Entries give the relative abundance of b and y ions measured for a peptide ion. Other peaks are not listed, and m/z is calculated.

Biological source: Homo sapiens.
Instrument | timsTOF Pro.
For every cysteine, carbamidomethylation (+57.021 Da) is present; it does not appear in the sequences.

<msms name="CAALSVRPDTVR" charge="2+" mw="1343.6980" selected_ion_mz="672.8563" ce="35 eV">
<mz_array>303.112 375.235 587.315 743.416 758.398 855.451 970.477 1042.600 1170.594</mz_array>
<intensity_array>63 67 100 34 87 50 52 49 49</intensity_array>
<ion>"b3" "y3" "y5" "y6" "b7" "b8" "b9" "y9" "b11"</ion>
</msms>

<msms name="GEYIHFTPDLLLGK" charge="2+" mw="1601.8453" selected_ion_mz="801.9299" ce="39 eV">
<mz_array>317.218 463.219 543.386 600.278 658.413 747.346 755.466 848.394 856.514 1003.582 1060.473 1140.641 1173.557 1286.642</mz_array>
<intensity_array>89 100 65 60 19 37 37 47 91 34 59 56 44 15</intensity_array>
<ion>"y3" "b4" "y5" "b5" "y6" "b6" "y7" "b7" "y8" "y9" "b9" "y10" "b10" "b11"</ion>
</msms>

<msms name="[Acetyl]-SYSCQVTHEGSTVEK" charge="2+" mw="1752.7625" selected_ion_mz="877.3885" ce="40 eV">
<mz_array>293.113 375.224 380.145 476.271 620.325 668.234 749.368 767.303 868.351 886.427 987.474 1086.543 1134.452 1214.601 1379.553 1461.664 1607.664</mz_array>
<intensity_array>100 61 43 46 53 20 63 67 66 55 58 50 25 17 64 59 29</intensity_array>
<ion>"b2" "y3" "b3" "y4" "y6" "b5" "y7" "b6" "b7" "y8" "y9" "y10" "b9" "y11" "b12" "y13" "b14"</ion>
</msms>

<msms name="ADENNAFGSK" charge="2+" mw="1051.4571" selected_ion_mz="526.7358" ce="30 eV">
<mz_array>430.157 509.272 623.315 737.358 866.400</mz_array>
<intensity_array>27 49 94 47 100</intensity_array>
<ion>"b4" "y5" "y6" "y7" "y8"</ion>
</msms>

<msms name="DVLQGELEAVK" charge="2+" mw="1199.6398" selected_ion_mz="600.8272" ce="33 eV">
<mz_array>328.187 559.345 688.388 745.409 873.468 986.552</mz_array>
<intensity_array>59 100 67 71 89 54</intensity_array>
<ion>"b3" "y5" "y6" "y7" "y8" "y9"</ion>
</msms>

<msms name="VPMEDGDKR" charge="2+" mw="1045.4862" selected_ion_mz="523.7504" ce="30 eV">
<mz_array>303.214 475.262 590.289 719.332 744.287 850.372 947.425</mz_array>
<intensity_array>62 56 48 97 42 100 58</intensity_array>
<ion>"y2" "y4" "y5" "y6" "b7" "y7" "y8"</ion>
</msms>

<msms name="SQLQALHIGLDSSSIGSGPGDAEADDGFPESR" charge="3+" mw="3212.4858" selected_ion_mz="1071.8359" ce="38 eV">
<mz_array>488.246 528.278 635.315 654.771 731.808 760.318 775.912 778.421 804.423 807.363 847.939 876.450 891.505 922.390 975.919 993.427 1011.000 1122.470 1146.559 1193.507 1204.072 1263.669 1287.073 1343.615 1350.701 1379.134 1519.630</mz_array>
<intensity_array>64 100 89 59 44 37 56 25 46 22 41 41 25 26 24 4 34 45 15 27 4 17 18 20 33 26 29</intensity_array>
<ion>"y4" "b5" "y5" "y12++" "y14++" "y15++" "b15++" "b7" "b16++" "y7" "b17++" "b18++" "b8" "y8" "y20++" "y9" "b21++" "y10" "b24++" "y11" "b25++" "b12" "y26++" "y27++" "b13" "y28++" "y15"</ion>
</msms>

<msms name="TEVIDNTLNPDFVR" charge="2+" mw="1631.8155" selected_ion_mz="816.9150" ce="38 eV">
<mz_array>231.098 330.166 421.256 443.250 536.283 633.336 672.320 747.378 773.368 860.462 886.452 961.510 1000.495 1075.553 1190.580 1303.664 1402.733</mz_array>
<intensity_array>69 79 89 92 72 100 50 69 38 52 36 69 6 40 63 79 24</intensity_array>
<ion>"b2" "b3" "y3" "b4" "y4" "y5" "b6" "y6" "b7" "y7" "b8" "y8" "b9" "y9" "y10" "y11" "y12"</ion>
</msms>

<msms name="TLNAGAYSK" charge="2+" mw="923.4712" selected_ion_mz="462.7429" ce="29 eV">
<mz_array>397.208 468.245 525.267 596.304 710.347 823.431</mz_array>
<intensity_array>100 54 78 43 74 42</intensity_array>
<ion>"y3" "y4" "y5" "y6" "y7" "y8"</ion>
</msms>